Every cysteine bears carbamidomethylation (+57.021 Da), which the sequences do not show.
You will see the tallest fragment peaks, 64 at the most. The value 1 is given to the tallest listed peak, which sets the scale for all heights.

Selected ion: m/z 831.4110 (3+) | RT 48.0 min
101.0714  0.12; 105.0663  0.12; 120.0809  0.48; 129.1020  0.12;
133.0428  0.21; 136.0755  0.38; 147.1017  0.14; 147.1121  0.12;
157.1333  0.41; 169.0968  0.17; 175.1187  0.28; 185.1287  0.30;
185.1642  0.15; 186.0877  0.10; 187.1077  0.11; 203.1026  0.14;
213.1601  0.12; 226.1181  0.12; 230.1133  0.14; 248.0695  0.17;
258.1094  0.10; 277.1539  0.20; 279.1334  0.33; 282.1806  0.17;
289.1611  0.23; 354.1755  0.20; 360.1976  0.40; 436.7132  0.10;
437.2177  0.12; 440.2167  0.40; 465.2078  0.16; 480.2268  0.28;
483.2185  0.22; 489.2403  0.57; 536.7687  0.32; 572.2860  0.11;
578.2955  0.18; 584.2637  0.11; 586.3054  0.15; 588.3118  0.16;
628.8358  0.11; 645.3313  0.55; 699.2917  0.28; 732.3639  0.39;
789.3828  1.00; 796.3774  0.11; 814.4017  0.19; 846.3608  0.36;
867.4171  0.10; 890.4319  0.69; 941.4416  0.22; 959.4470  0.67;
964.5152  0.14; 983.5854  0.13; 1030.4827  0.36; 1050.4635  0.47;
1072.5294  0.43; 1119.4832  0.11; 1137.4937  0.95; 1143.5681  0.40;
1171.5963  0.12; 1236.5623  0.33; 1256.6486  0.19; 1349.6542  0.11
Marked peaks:
y1 +R: 175.1187
y2 +N: 289.1611
y3 +A: 360.1976
y4 +E: 489.2403
y5 +V: 588.3118
y6 +G: 645.3313
y7 +S: 732.3639
y8 +G: 789.3828
y9 +T: 890.4319
y10 +C: 1050.4635
y11 +S: 1137.4937
y12 +V: 1236.5623
y13 +L: 1349.6542
b2 +AL: 185.1287
b3 +P: 282.1806
b10: 1030.4827
b11 +I: 1143.5681
b12 +L: 1256.6486
y9-H2O(2+): 436.7132
y11-H2O: 1119.4832
a2: 157.1333
int. PA: 169.0968
int. LV-CO: 185.1642
int. GQ: 186.0877
int. VS: 187.1077
int. LV: 213.1601
int. PAG: 226.1181
int. QE-CO: 230.1133
int. SC: 248.0695
int. QE: 258.1094
int. PAGQ: 354.1755
int. PAGQE: 483.2185
int. PAGQET: 584.2637
imm Q: 101.0714
imm F: 120.0809
imm C(cam): 133.0428
Putative peptide: ALPAGQETDFILVSCTGSGVEANR
Probability correct: 99%
Mods: only the fixed ones
Chemical formula: C105H170N30O38S
Calculated monoisotopic mass: 2491.2013 Da
Mass error: +4.0 ppm
Backbone bonds with an ion: 16 of 23
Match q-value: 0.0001
Neutral mass: 2491.211 Da
Stretches of unproven order: A1-L2, A4-F10

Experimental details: The sample originates from Arabidopsis thaliana. The sample: material: anthers; time: flower stage 12-15; genotype: QQS overexpression (35S:QQS-GFP); extract: anti-GFP immunoprecipitation. Peptides were generated by digestion with trypsin. For these measurements the instrument was LTQ and fragmentation was done by HCD.